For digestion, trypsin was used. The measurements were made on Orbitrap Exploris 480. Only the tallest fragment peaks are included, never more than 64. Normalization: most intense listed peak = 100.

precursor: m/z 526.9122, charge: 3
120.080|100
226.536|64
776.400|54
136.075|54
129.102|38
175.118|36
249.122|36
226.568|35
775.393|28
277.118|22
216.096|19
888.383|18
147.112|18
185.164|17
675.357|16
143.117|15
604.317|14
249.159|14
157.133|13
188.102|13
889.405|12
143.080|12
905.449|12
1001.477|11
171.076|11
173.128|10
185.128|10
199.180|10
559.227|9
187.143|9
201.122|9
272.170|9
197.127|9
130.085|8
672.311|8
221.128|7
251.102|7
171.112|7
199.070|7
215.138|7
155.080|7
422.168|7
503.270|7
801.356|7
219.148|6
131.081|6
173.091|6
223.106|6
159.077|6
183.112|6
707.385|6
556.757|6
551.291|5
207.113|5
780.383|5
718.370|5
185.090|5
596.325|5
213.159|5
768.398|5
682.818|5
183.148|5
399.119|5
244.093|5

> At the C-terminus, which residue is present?
The residue is lysine (K).

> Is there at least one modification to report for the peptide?
Yes - carbamidomethylation on C11.

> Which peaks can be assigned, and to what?
120.080: F immonium; 129.102: y_1-H2O; 130.085: y_1-NH3; 147.112: y_1; 188.102: a_2; 199.070: b_2-NH3; 216.096: b_2; 422.168: y_3; 556.757: y_9-NH3^2+; 559.227: y_4; 672.311: y_5; 801.356: y_6; 888.383: y_7; 889.405: b_8-H2O; 1001.477: y_8

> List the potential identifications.
NTFSQLSELHC(cam)DK [confident]

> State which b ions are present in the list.
b2.

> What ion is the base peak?
m/z 120.080 = F immonium; the immonium ion of phenylalanine.

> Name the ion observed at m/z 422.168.
m/z 422.168 = y_3; the last 3 residues (CDK), charge 1+.